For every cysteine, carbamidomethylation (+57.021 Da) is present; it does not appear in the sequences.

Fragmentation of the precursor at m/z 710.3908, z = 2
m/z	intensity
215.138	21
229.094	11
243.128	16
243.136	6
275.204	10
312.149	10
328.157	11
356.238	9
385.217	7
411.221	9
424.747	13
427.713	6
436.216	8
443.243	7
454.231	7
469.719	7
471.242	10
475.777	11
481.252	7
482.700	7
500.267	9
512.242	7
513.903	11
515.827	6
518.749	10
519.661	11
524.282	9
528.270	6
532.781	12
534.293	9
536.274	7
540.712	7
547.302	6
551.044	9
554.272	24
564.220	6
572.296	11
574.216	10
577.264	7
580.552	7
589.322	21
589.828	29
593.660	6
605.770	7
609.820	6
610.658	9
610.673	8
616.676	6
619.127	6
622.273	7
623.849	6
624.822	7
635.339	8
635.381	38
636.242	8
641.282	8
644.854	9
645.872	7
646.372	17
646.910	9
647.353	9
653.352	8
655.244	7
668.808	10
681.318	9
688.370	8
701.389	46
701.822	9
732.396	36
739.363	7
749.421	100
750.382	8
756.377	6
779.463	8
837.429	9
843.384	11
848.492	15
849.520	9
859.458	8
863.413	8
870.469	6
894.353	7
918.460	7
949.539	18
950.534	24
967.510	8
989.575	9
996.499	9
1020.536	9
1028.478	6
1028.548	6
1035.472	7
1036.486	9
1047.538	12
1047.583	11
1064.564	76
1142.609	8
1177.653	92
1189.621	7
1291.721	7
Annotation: y_2 +KK = 275.204 | y_5 +NVF = 635.381 | y_6 +N = 749.421 | y_7 +V = 848.492 | y_7^2+ = 424.747 | y_8 +T = 949.539 | y_9 +D = 1064.564 | y_9^2+ = 532.781 | y_10 +L = 1177.653 | y_10^2+ = 589.322 | y_11^2+ +L = 645.872 | b_2 +EL = 243.136 | b_4 +LD = 471.242 | b_5 +T = 572.296 | y_6-NH3 = 732.396 | y_9-NH3 = 1047.538 | y_9-NH3^2+ = 524.282 | b_5-H2O = 554.272 | b_6-H2O = 653.352 | a_2 = 215.138 | a_4 = 443.243 | p-H2O^2+ = 701.389 | int VNN = 328.157 | y_10^2+ M+1 = 589.828
Suggested sequence: ELLDTVNNVFKK, almost certain, 99%
Modified residues: none | Calculated monoisotopic mass: 1418.7769 Da | Error: -7.0 ppm | Cleavages seen: 8 of 11 | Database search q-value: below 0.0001 | Source protein: Programmed cell death protein 10 (PDCD10, Q0VCQ6) | Residues: 140-151 | Protein's organism: Bos taurus | Measured neutral mass: 1418.767 Da | Stretches of unproven order: N8-F10

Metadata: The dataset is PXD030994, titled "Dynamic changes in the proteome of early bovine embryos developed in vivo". The sample originates from Bos taurus. Conditions of this sample: strain: Holstein (donor dams); material: pooled embryos; setting: developed in vivo; time: blastocyst. Protease for the digest: trypsin. Tandem mass spectra were obtained on timsTOF Pro.